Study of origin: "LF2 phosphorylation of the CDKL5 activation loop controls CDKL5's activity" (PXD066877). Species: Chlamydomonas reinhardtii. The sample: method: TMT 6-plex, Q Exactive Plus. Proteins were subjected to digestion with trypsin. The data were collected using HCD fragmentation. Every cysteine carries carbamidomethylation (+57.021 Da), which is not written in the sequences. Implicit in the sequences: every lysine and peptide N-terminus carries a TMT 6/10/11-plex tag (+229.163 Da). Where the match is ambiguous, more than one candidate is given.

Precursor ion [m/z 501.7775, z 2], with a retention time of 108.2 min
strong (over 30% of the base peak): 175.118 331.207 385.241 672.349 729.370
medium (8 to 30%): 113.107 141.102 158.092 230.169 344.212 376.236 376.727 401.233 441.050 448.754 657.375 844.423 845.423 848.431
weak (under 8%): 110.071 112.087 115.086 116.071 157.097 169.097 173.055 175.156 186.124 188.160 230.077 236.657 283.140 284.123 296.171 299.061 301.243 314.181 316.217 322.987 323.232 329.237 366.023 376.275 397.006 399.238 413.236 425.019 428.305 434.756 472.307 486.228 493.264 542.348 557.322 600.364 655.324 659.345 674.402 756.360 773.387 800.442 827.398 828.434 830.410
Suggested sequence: NGVGDGVR
Conf.: 0.90
Modifications: only the fixed ones; Elemental formula: C38[13C]4H72N13[15N]O14; Mass error: -5.2 ppm; Backbone bonds with an ion: 6 of 7; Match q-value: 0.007; Observed mass: 1001.540 Da; Stretches of unproven order: V3-G4
Ion assignments: 331.207 [y3]; 175.118 [y1]; 672.349 [b5]; 729.370 [b6]; 230.169 [tag ion]; 158.092 [y1-NH3]; 401.233 [b2]; 344.212 [b1]; 557.322 [b4]; 472.307 [a3]; 659.345 [y7]; 800.442 [a7]; 316.217 [a1]; 112.087 [imm R-NH3]; 493.264 [precursor-NH3^2]; 314.181 [y3-NH3]; 655.324 [b5-NH3]; 173.055 [internal GD]; 157.097 [internal GV]; 230.077 [internal GDG]; 486.228 [y5-NH3]; 828.434 [b7]